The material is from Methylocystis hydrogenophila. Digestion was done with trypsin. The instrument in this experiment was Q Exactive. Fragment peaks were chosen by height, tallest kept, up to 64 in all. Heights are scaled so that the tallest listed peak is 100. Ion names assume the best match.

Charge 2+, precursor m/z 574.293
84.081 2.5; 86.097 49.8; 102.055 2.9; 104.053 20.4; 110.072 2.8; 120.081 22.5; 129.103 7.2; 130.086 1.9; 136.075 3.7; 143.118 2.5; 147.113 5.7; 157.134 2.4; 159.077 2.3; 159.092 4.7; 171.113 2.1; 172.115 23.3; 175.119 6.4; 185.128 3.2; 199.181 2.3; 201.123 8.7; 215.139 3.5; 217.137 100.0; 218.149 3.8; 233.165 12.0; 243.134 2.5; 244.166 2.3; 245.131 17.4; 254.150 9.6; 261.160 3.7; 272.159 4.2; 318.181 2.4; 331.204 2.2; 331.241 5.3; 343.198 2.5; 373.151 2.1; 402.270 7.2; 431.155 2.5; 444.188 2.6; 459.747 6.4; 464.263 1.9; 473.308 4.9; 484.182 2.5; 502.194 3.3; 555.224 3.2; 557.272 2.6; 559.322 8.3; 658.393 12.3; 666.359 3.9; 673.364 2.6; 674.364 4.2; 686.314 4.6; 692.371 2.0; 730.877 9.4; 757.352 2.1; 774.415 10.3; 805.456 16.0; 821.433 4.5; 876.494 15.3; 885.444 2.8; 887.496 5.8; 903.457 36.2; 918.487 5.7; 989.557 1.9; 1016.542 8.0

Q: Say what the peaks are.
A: [(147.11, "y1"), (218.15, "y2"), (402.27, "y4"), (473.31, "y5"), (774.42, "y7"), (903.46, "y8"), (1016.54, "y9"), (245.13, "b2"), (129.10, "y1-18"), (130.09, "y1-17"), (201.12, "y2-17"), (885.44, "y8-18"), (217.14, "a2"), (157.13, "internal-AL-28"), (185.13, "internal-AL"), (215.14, "internal-IE-28"), (243.13, "internal-IE"), (373.15, "internal-DWA"), (431.16, "internal-EDW"), (444.19, "internal-DWAA"), (502.19, "internal-EDWA"), (84.08, "imm. K-17"), (86.10, "imm. L/I"), (102.06, "imm. E"), (104.05, "imm. M"), (159.09, "imm. W")]

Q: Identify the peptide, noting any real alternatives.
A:
1. MIEDWAALAK - almost certain, 99%